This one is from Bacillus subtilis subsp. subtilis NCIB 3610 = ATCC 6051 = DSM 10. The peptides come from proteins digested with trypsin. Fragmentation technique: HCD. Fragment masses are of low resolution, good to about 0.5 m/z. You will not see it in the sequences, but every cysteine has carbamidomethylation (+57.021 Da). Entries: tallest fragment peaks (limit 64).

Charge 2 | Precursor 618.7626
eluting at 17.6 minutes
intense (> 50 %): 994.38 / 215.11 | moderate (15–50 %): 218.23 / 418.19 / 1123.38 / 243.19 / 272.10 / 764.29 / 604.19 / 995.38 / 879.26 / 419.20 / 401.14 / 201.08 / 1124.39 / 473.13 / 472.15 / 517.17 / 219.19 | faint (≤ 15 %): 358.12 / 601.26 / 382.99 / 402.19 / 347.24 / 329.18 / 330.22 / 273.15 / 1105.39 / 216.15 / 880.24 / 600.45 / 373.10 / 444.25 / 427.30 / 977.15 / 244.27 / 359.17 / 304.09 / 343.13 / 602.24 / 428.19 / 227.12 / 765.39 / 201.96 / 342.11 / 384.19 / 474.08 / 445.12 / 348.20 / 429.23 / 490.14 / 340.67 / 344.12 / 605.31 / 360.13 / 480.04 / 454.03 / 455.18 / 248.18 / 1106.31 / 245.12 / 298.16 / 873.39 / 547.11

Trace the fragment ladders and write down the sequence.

Precursor: m/z 618.7626; charge: 2+; neutral mass: 1235.511 Da.

y ions: C-terminus first, starting mass water plus a proton (19.018):
y2 304.09: +285.07 = possibly E + R, or V + W (order not shown)
y3 418.19: +114.10 = N
y4 517.17: +98.98 = V
y5 604.19: +87.02 = S
y6 764.29: +160.10 = C(+57.02)
y7 879.26: +114.97 = D
y8 994.38: +115.12 = D
y9 1123.38: +129.00 = E
Remainder from the last y ion to MH+: 113.14 = L/I

b-ion ladder, read starting at the N-terminus, from a single proton (1.007):
b2 243.19: +242.18 = possibly E + L/I, or K/Q + N (order not shown)
b3 358.12: +114.93 = D
b4 473.13: +115.01 = D

Result: LEDDCSVN[gap 285.07], incomplete where a mass is shown. I and L are not distinguished.

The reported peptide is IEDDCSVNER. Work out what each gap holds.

ER weighs 285.144, for the gap of 285.07.
Calculated mass 1235.509 Da; observed 1235.511 Da.

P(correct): 99%
What each peak is: y2 304.09; y3 418.19; y4 517.17; y5 604.19; y6 764.29; y7 879.26; y8 994.38; y9 1123.38; b2 243.19; b3 358.12; b4 473.13; y3-NH3 401.14; y9-H2O 1105.39; a2 215.11; b4 M+1 474.08; y5 M+1 605.31; y6 M+1 765.39; y7 M+1 880.24; y8 M+1 995.38; y9 M+1 1124.39